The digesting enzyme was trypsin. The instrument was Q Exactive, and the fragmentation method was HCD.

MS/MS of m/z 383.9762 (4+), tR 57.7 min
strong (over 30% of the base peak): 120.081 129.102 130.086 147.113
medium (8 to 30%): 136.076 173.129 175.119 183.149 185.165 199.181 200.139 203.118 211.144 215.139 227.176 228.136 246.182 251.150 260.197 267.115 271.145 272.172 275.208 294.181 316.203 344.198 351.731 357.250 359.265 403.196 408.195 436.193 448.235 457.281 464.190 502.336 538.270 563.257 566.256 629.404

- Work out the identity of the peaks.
  147.113 y1, 275.208 y2, 502.336 y4, 464.190 b4, 563.257 b5, 403.196 b7²⁺, 129.102 y1-H2O, 130.086 y1-NH3, 436.193 a4

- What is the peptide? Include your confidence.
  PNDHVLELINIKK
Confidence in the match: 0.99

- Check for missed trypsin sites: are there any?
  The chain stayed uncut after K12, which makes 1.

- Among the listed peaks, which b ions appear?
  b4, b5 and b7.